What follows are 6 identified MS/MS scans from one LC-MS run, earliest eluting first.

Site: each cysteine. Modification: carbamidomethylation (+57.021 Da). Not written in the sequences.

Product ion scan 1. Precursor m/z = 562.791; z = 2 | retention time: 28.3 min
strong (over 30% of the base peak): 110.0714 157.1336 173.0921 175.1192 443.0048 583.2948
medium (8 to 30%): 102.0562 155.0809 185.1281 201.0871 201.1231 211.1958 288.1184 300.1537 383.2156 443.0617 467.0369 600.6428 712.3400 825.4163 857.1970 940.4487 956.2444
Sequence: IADLEAEAHR (99%)
Matched intensity: 74%
Order not shown by the fragments: I1-A2, A6-E7, A8-H9
Fragment annotation:
immonium E 102.06
immonium H 110.07
a2 157.13
internal EA-CO 173.09
y1 175.12
b2 185.13
internal EA 201.09
b3 300.15
y3 383.22
y5 583.29
y6 712.34
y7 825.42
y8 940.45

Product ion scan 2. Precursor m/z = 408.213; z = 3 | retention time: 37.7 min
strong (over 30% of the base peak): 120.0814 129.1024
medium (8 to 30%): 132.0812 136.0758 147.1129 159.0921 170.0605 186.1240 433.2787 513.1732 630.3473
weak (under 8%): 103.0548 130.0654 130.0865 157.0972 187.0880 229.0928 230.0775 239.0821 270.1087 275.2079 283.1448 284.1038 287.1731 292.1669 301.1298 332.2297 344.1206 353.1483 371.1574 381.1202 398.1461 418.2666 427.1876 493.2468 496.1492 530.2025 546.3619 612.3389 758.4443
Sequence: WNNDFITGKK (99%)
Matched intensity: 72%
Order not shown by the fragments: W1-N2, N3-D4
Fragment annotation:
immonium F 120.08
y1-H2O 129.10
y1-NH3 130.09
y1 147.11
immonium W 159.09
internal GK 186.12
internal NN 229.09
internal ND 230.08
y2 275.21
b2-NH3 284.10
internal TGK 287.17
b2 301.13
y3 332.23
internal NND 344.12
b3-NH3 398.15
y4 433.28
b4-NH3 513.17
b4 530.20
y5 546.36

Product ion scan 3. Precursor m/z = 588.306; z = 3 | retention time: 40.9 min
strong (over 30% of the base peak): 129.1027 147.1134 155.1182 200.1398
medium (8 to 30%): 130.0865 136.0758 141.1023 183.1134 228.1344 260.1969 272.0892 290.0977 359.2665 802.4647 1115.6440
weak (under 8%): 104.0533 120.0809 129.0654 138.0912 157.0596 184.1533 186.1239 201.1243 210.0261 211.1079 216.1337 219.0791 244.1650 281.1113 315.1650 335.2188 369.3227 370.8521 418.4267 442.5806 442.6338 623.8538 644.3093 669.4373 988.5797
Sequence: NLSSDMGAGKENSIVLK (99%)
Matched intensity: 76%
Order not shown by the fragments: N1-L2, S4-D5, G7-K10, E11-I14
Fragment annotation:
immonium M 104.05
internal GA 129.07
y1-H2O 129.10
y1-NH3 130.09
y1 147.11
internal LS-H2O 183.11
internal GK 186.12
a2 200.14
internal LS 201.12
b2-NH3 211.11
b2 228.13
y2 260.20
internal SSD-H2O 272.09
internal SSD 290.10
b3 315.17
y3 359.27
y12++ 623.85
y7 802.46
y11 1115.64

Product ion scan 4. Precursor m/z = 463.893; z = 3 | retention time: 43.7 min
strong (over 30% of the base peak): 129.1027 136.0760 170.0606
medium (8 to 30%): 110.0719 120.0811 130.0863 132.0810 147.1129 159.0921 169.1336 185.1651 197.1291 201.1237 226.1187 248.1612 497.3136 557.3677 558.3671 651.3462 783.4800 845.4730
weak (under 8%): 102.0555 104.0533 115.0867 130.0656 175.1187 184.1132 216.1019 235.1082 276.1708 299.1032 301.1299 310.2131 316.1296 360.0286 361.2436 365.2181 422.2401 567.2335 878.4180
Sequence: WEVPSNMHYVK (90%)
Matched intensity: 41%
Order not shown by the fragments: W1-E2, V3-P4, S5-V10
Fragment annotation:
immonium E 102.06
immonium M 104.05
immonium H 110.07
y1-H2O 129.10
y1-NH3 130.09
immonium Y 136.08
y1 147.11
immonium W 159.09
b2 316.13
internal PSNMH 567.23
y7 878.42

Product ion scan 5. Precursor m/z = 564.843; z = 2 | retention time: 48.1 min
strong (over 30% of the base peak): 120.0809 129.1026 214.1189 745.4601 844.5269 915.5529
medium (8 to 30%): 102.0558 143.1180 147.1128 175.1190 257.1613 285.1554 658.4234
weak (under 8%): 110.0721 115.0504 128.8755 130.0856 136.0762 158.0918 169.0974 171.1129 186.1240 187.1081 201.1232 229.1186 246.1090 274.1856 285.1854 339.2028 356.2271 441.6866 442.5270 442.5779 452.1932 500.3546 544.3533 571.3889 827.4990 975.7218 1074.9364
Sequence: GGVAVSSALLVR (99%)
Matched intensity: 71%
Order not shown by the fragments: none
Fragment annotation:
b2 115.05
internal VA-CO 143.12
y1-NH3 158.09
internal VS-H2O 169.10
internal VA 171.11
y1 175.12
a3 186.12
internal VS 187.11
b3 214.12
internal SSA 246.11
y2-NH3 257.16
y2 274.19
b4 285.16
y4 500.35
y5 571.39
y6 658.42
y7 745.46
y8-NH3 827.50
y8 844.53
y9 915.55

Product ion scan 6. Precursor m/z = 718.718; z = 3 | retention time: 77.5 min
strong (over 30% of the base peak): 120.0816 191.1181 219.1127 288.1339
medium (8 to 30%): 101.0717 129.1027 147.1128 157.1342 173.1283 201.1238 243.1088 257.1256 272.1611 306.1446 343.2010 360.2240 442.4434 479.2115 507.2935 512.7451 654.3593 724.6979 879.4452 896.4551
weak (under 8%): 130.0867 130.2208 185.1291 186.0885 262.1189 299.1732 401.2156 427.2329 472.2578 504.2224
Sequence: AFSIALGGAQASALNQFFNVK (90%)
Matched intensity: 87%
Order not shown by the fragments: A1-F2, I4-L14, N15-Q16, N19-V20
Fragment annotation:
immonium Q 101.07
immonium F 120.08
y1-H2O 129.10
y1-NH3 130.09
y1 147.11
internal IA-CO 157.13
internal SI-CO 173.13
internal IA 185.13
internal GGA 186.09
a2 191.12
internal SI 201.12
b2 219.11
internal NQ 243.11
internal GAQ 257.13
internal FN 262.12
internal SIA 272.16
b3-H2O 288.13
internal ALN 299.17
b3 306.14
y3-NH3 343.20
y3 360.22
b4-H2O 401.22
internal ALNQ 427.23
b5-H2O 472.26
y4 507.29
y5 654.36
y7 896.46

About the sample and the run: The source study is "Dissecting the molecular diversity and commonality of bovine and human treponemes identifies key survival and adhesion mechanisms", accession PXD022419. Sample details: material: cell pellet. Proteolytic enzyme: trypsin. Mass spectrometer used: Q Exactive.